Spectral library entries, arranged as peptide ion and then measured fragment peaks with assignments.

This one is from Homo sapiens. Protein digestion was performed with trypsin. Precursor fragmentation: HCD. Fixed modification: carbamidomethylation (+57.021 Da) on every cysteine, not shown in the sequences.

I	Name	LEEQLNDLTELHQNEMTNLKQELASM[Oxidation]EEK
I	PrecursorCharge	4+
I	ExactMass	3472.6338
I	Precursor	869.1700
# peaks
240.098  26 <int(EQ-H2O)>;
241.081  11;
243.134  100 <b2+>;
258.109  29 <int(EQ)>;
258.144  8 <y2-H2O+>;
284.189  21;
343.160  13 <int(LND)>;
369.140  13 <int(EEQ-H2O)>;
371.194  10 <int(EQL)>;
372.179  21 <b3+>;
387.151  11 <int(EEQ)>;
389.202  8;
500.235  18 <b4+>;
582.253  9;
588.291  8;
613.318  10 <b5+>;
639.267  12 <y5+>;
710.307  19 <y6+>;
726.007  8 <y18+++>;
764.034  11;
807.401  12;
819.399  8;
823.391  14 <y7+>;
834.394  7 <y14++>;
840.395  20 <y21+++>;
857.421  7;
878.094  15 <y22+++>;
878.427  27 <y22+++ M+1>;
886.431  6;
916.437  16 <y23+++>;
927.449  7;
933.115  17;
948.451  9;
952.427  16 <y8+>;
954.454  53 <y24+++>;
971.146  15;
986.466  14;
992.150  37 <y25+++>;
1016.484  10;
1019.990  14 <b17++>;
1020.476  15;
1028.833  6;
1029.164  16;
1034.830  9 <y26+++>;
1050.510  9;
1056.504  19 <b9+>;
1063.479  8 <y9-NH3+>;
1066.169  13;
1071.836  14;
1077.847  18 <y27+++>;
1078.833  20;
1080.489  32 <y9+>;
1088.504  28 <y18++>;
1115.193  12;
1145.056  13 <y19++>;
1208.580  10 <y10+>;
1209.583  16 <y20++>;
1210.604  25;
1228.597  10;
1260.596  20;
1351.634  8;
1352.643  10;
1398.649  5;
1431.663  12
Estimated confidence: 0.99